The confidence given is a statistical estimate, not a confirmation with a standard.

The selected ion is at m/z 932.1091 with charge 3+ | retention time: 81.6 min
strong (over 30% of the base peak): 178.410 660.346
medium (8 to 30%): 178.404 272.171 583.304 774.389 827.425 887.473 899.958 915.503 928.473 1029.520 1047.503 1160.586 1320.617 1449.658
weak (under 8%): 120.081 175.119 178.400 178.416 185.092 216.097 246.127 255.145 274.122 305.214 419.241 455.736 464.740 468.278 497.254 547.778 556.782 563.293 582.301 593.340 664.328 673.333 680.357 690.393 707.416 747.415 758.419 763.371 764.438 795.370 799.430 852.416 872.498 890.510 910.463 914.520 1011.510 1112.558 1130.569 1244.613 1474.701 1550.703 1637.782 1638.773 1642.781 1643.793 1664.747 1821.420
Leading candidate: [TMTpro]-YDPFTTTNTEC[Carbamidomethyl]LC[Carbamidomethyl]INPGSFPR (99%)
PTMs: a TMTpro tag on the N-terminus, carbamidomethylation on C11 and carbamidomethylation on C13
Explained intensity: 51%
Bond coverage: 19 of 20
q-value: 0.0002
Organism: Homo sapiens
Annotated peaks: 660.346: y6, 583.304: b2, 1047.503: y9, 774.389: y7, 1320.617: y11, 827.425: b4, 1160.586: y10, 887.473: y8, 1449.658: y12, 1029.520: b6, 928.473: b5, 272.171: y2, 680.357: b3, 1011.510: b6-H2O, 468.278: b1, 1130.569: b7, 246.127: int. C[Carbamidomethyl]L-CO, 120.081: Imm-F, 175.119: y1, 910.463: b5-H2O, 274.122: int. C[Carbamidomethyl]L, 419.241: y3, 563.293: y5, 1474.701: b10, 1112.558: b7-H2O, 1550.703: y13, 1244.613: b8, 305.214: intact tag, 1664.747: y14, 799.430: a4, 216.097: int. TN, 255.145: y2-NH3

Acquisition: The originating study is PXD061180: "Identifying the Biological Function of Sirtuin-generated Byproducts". The sample comes from Homo sapiens. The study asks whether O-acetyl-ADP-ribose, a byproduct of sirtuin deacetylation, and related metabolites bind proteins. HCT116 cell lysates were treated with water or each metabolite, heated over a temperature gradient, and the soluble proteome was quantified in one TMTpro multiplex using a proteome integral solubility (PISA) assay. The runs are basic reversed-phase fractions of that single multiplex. Experimental condition: strain: HCT116; material: cell lysate; extract: soluble fraction after 48-58 °C heat gradient; multiplexed treatments: water control, O-acetyl-ADP-ribose, ADP-ribose, nicotinamide, NAD, AMP (1 mM each). Cleaved with trypsin. Note that the data were acquired on Orbitrap Fusion Lumos with HCD fragmentation.